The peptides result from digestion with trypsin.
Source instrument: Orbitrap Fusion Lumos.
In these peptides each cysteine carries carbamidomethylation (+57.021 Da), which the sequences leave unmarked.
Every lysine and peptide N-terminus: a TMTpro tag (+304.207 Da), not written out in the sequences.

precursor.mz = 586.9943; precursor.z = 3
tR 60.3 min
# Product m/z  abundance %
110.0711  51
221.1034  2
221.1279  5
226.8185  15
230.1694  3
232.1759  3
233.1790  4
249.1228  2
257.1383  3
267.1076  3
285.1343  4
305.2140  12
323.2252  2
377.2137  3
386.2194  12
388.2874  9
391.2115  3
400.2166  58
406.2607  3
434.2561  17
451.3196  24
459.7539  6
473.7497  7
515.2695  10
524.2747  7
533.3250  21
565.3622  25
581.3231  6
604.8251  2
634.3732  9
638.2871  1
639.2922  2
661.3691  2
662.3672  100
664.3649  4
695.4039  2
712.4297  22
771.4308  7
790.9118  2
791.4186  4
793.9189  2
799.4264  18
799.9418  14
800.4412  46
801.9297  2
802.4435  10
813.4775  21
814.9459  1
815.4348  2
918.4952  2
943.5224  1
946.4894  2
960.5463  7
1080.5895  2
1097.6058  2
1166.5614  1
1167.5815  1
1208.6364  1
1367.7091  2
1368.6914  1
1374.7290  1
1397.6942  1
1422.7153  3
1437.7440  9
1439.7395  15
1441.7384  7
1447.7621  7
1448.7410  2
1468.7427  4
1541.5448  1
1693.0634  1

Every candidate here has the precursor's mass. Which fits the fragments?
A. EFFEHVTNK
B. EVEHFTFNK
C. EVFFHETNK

Answer: B, EVEHFTFNK.

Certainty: 0.99
What each peak is: 110.0711 = Imm-H | 221.1279 = int FT-CO | 249.1228 = int FT | 257.1383 = int HF-CO | 267.1076 = int EH | 285.1343 = int HF | 305.2140 = tag ion | 391.2115 = b4-H2O++ | 400.2166 = b4++ | 406.2607 = a1 | 434.2561 = b1 | 451.3196 = y1 | 473.7497 = b5++ | 515.2695 = b6-H2O++ | 524.2747 = b6++ | 533.3250 = b2 | 565.3622 = y2 | 581.3231 = p-NH3+++ | 604.8251 = y7-H2O++ | 634.3732 = a3 | 662.3672 = b3 | 695.4039 = y3-NH3 | 712.4297 = y3 | 771.4308 = a4 | 799.4264 = b4 | 813.4775 = y4 | 918.4952 = a5 | 943.5224 = y5-NH3 | 946.4894 = b5 | 960.5463 = y5 | 1097.6058 = y6 | 1208.6364 = y7-H2O